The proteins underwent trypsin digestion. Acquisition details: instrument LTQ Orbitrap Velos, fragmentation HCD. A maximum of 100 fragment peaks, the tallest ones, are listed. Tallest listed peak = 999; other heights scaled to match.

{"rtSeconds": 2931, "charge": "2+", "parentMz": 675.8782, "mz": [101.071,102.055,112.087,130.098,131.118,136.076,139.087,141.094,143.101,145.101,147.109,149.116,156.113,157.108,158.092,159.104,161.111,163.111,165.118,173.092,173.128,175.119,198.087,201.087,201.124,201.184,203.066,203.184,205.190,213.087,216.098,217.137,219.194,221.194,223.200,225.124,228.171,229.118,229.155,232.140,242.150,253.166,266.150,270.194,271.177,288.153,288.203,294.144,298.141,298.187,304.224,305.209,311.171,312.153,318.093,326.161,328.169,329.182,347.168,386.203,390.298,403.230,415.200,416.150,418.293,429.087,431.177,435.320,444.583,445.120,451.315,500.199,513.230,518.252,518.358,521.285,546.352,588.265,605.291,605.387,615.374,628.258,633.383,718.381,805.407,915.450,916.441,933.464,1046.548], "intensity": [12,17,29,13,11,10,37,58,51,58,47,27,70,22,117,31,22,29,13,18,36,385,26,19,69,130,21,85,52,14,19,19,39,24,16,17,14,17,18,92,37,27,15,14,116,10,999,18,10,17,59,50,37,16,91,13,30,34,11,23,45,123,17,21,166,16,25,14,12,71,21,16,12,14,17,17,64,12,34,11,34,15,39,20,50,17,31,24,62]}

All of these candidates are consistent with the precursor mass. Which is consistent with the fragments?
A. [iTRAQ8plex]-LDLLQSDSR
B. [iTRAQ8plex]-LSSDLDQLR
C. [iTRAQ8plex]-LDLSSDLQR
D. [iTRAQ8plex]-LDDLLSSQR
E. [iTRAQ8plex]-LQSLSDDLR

Answer: E
Compare the matched b and y ions: 3 for A, 5 for B, 4 for C, 3 for D and 11 for E.

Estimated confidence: 99%
Peaks accounted for: 175.119: y1 +R | 288.203: y2 +L | 403.230: y3 +D | 518.252: y4 +D | 605.291: y5 +S | 718.381: y6 +L | 805.407: y7 +S | 933.464: y8 +Q | 418.293: b1 +[iTRAQ8plex]-L | 546.352: b2 +Q | 633.383: b3 +S | 157.108: y1-H2O | 158.092: y1-NH3 | 270.194: y2-H2O | 271.177: y2-NH3 | 386.203: y3-NH3 | 588.265: y5-NH3 | 294.144: y5-H2O++ | 915.450: y8-H2O | 916.441: y8-NH3 | 615.374: b3-H2O | 1046.548: b7-NH3 | 390.298: a1 | 518.358: a2 | 605.387: a3 | 173.128: internal-SL-CO | 198.087: internal-QS-H2O | 201.124: internal-SL | 203.066: internal-SD | 216.098: internal-QS | 229.118: internal-DL | 288.153: internal-SLS | 311.171: internal-QSL-H2O | 318.093: internal-SDD | 329.182: internal-QSL | 431.177: internal-LSDD | 101.071: imm(Q) | 112.087: imm(R-NH3) | 305.209: tag ion